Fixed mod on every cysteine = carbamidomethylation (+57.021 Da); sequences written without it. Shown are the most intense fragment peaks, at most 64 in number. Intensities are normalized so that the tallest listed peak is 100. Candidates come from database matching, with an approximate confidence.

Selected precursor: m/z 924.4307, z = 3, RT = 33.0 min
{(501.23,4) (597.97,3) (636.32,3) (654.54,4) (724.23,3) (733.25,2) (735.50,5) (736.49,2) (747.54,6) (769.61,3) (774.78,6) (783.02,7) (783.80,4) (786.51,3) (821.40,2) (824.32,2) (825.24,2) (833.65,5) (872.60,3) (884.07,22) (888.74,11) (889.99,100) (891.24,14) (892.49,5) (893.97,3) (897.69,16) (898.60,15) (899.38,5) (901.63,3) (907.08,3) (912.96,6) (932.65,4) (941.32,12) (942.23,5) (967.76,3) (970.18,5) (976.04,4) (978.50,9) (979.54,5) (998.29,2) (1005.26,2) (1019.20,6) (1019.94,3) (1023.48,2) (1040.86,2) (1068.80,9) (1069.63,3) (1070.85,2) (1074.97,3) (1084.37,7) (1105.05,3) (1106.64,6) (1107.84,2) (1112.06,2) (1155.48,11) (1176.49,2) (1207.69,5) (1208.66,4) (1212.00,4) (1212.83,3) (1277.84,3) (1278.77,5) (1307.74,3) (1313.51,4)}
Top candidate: PGWVEHDPM[Oxidation]EIWATQSGVVSEAMAK
Assignment confidence: almost certain, 98%
Lower-ranked matches: none in contention
Mass error: -1.0 ppm; Share of listed intensity explained: 27%; Bond coverage: 9 of 24; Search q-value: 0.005; Protein match: Glycerol kinase (glpK, A0AAC9W3D5); Protein's organism: Eubacterium limosum; Precursor neutral mass: 2770.270 Da; Residues whose order the peaks leave open: P1-D7, P8-I11, G17-V18, S20-K25
Labelled peaks: 636.32 = y6; 735.50 = y7; 736.49 = y7 M+1; 821.40 = b7; 888.74 = b15-H2O++; 891.24 = y9; 897.69 = b15++; 941.32 = b16++; 976.04 = y18++; 978.50 = y10; 979.54 = y10 M+1; 1068.80 = b19++; 1106.64 = y11; 1207.69 = y12; 1208.66 = y12 M+1; 1278.77 = y13; 1307.74 = b11

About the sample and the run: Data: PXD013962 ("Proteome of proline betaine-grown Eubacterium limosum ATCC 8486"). Material from Eubacterium limosum was analysed. The sample: strain: ATCC 8486; material: cells; medium: defined medium with 50 mM proline betaine; treatment: growth substrate proline betaine. Digestion of the proteins employed trypsin. Mass spectrometer used: Orbitrap Fusion. MS2 resolution: low (0.5 m/z tolerance).